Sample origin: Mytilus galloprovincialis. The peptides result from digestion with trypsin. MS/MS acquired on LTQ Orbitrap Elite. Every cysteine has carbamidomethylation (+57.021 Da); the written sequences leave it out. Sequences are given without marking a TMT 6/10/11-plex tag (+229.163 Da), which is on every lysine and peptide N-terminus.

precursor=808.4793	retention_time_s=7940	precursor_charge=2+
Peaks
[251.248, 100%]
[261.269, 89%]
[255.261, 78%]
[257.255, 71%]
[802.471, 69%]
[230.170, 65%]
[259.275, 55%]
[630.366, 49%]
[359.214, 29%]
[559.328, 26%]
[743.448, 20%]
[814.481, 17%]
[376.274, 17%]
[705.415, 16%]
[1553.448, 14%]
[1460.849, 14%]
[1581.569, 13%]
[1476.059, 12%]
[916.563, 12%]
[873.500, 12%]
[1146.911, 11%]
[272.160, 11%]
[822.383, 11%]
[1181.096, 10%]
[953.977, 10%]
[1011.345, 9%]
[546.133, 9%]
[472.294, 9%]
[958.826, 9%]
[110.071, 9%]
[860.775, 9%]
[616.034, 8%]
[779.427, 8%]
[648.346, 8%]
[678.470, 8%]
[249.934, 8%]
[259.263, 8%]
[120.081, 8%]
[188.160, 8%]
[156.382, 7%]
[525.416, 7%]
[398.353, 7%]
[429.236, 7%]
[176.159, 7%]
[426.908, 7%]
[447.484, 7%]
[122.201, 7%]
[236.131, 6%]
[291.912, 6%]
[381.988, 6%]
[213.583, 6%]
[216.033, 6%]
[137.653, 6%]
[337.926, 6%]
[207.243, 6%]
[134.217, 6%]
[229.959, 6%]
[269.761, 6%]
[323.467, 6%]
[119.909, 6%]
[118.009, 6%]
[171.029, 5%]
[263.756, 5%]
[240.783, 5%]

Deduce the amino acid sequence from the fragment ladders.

Precursor m/z 808.4793 at 2+ works out to 1614.944 Da neutral mass.

For the y series, read from the C-terminus and start from water plus a proton (19.018):
y1 376.274: +357.256 = K(+229.16)
y? 705.415: +329.141 = a stretch that the mass alone does not identify
y? 802.471: +97.056 = P
y? 873.500: +71.029 = A
From the final y ion to the full peptide (MH+): 742.45 = a stretch that the mass alone does not identify

From a start of one proton (1.007), the b ions read from the N-terminal end:
b1 359.214: +358.207 = E with the terminal +229.16
b2 472.294: +113.080 = L/I
b3 559.328: +87.034 = S
b4 630.366: +71.038 = A
b5 743.448: +113.082 = L/I
b6 814.481: +71.033 = A

Together the steps give ELSALAP[329.141 Da]K, with each open stretch written as its mass. Any L could be I.

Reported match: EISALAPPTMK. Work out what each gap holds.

329.141 Da is PTM, whose residues add up to 329.141.
Its calculated mass is 1614.942 Da, and the precursor gives 1614.944.

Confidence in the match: 99%
Matched peaks: y5 802.471; whole tag 230.170; b4 630.366; b1 359.214; b3 559.328; b5 743.448; b6 814.481; y1 376.274; y4 705.415; y6 873.500; ISA internal 272.160; b2 472.294